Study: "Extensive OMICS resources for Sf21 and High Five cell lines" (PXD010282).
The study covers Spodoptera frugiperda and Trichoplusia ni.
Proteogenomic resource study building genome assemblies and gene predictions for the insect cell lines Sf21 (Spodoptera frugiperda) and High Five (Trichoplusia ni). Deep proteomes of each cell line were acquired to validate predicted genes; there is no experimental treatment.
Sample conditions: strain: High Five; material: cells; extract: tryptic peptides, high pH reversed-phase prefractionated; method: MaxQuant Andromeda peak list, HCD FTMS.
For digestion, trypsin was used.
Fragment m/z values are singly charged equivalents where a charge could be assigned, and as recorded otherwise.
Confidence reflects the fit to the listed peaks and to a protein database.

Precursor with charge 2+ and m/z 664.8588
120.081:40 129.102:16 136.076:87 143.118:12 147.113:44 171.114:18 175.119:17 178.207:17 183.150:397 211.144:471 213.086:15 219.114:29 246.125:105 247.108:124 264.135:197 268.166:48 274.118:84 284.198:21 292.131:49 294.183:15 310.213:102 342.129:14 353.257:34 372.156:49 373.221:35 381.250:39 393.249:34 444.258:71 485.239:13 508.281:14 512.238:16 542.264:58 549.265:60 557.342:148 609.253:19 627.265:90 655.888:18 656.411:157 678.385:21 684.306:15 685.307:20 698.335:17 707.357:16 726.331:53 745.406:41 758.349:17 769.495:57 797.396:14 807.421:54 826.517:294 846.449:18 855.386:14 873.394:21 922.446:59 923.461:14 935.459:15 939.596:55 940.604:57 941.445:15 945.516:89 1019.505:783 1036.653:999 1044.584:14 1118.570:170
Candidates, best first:
- PIVPDEGLDVFK (99%)
PTMs: none
Molecular formula: C62H97N13O19
Monoisotopic mass: 1327.7024 Da
Mass error: +0.5 ppm
Protein: Plexin domain-containing protein 2 (LOC113503654, A0A7E5WMB2)
Organism: Trichoplusia ni
Termini: one end was not made by the enzyme
Order not shown by the fragments: P1-I2, G7-L8
Marked peaks:
mz,ion
120.081,F immonium
129.102,y1-H2O
147.113,y1
183.150,a2
211.144,b2
294.183,y2
310.213,b3
342.129,PDE internal
393.249,y3
508.281,y4
512.238,PDEGL internal
627.265,PDEGLD internal
678.385,y6
807.421,y7
922.446,y8
1019.505,y9
1118.570,y10